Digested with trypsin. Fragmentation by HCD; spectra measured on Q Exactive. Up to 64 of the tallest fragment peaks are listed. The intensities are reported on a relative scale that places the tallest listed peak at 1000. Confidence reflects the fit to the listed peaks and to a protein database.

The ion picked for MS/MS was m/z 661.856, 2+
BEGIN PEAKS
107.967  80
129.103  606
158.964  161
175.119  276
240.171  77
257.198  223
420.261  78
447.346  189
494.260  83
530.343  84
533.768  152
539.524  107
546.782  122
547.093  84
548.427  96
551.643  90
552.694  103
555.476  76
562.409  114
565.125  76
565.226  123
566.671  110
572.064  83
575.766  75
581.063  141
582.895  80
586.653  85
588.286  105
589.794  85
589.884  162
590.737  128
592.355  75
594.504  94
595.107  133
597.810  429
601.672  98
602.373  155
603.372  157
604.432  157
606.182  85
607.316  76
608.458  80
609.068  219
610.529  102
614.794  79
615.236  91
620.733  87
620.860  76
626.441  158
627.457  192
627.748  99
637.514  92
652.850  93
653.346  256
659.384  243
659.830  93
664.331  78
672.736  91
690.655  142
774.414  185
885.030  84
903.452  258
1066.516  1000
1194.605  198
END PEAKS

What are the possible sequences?
KKYEDEINKR
Confidence in the match: almost certain
Alternative assignments: none in contention

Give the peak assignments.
[(175.119, "y1"), (240.171, "b2-NH3"), (257.198, "b2"), (420.261, "b3"), (530.343, "y4"), (533.768, "y8++"), (597.810, "y9++"), (652.850, "prec-H2O++"), (653.346, "prec-NH3++"), (659.384, "y5"), (664.331, "b5"), (774.414, "y6"), (903.452, "y7"), (1066.516, "y8"), (1194.605, "y9")]

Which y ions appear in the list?
y1, y4, y5, y6, y7, y8 and y9.

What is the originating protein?
Keratin, type II cytoskeletal 2 epidermal (KRT2, P35908), residues 266 to 275 (shared; other genes: 2).